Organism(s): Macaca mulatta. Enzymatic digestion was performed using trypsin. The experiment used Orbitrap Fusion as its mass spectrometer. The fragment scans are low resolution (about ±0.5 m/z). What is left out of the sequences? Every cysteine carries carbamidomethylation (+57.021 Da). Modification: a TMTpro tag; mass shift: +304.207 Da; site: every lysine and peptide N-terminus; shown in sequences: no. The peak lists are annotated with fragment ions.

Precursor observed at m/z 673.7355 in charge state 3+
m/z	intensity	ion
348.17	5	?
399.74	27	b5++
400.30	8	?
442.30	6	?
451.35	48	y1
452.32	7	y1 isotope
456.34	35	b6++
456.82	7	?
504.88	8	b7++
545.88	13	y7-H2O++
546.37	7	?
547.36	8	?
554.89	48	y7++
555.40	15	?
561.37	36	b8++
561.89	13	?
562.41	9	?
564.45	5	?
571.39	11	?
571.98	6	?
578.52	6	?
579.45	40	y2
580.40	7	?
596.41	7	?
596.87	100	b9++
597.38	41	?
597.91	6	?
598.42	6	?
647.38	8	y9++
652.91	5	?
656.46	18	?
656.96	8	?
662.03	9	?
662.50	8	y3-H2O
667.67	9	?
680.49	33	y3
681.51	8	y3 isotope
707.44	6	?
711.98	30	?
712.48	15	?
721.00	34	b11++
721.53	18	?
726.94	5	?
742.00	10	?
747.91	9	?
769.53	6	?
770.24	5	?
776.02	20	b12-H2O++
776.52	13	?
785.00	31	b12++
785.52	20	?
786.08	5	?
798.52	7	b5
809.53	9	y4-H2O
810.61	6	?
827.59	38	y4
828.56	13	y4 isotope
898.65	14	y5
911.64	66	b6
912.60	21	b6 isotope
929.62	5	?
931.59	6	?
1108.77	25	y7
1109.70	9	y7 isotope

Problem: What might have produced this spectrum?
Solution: VGHEALPLAFTQK
Confidence: 0.99